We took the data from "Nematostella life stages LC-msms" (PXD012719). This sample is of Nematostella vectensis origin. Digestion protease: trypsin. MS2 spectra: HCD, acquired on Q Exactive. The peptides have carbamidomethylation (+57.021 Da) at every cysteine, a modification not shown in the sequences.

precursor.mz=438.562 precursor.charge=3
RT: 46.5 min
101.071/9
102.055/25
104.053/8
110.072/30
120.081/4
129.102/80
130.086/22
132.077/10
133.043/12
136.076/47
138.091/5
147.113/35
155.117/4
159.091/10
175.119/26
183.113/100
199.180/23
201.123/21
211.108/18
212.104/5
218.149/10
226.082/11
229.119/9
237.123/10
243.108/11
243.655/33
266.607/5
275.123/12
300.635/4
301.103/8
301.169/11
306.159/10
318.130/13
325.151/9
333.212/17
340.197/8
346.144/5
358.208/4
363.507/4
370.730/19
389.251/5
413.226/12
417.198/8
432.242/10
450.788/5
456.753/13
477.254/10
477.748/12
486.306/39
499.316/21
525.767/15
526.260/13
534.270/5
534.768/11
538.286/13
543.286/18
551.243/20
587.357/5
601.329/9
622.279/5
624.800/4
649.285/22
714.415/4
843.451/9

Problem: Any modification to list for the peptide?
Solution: None.

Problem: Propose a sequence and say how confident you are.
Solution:
1. EVNQELDPNKK: 0.99

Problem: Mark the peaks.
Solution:
- y1, 147.113
- y3, 389.251
- y4, 486.306
- y4^2, 243.655
- y5, 601.329
- y5^2, 301.169
- y6, 714.415
- y7, 843.451
- y9^2, 543.286
- b2, 229.119
- y1-H2O, 129.102
- y1-NH3, 130.086
- y7-H2O^2, 413.226
- y8-H2O^2, 477.254
- y8-NH3^2, 477.748
- y9-NH3^2, 534.768
- b2-H2O, 211.108
- b3-H2O, 325.151
- a1, 102.055
- a2, 201.123
- internal-PNK, 340.197
- immonium Q, 101.071

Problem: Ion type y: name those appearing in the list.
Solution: y1, y3, y4, y5, y6, y7 and y9.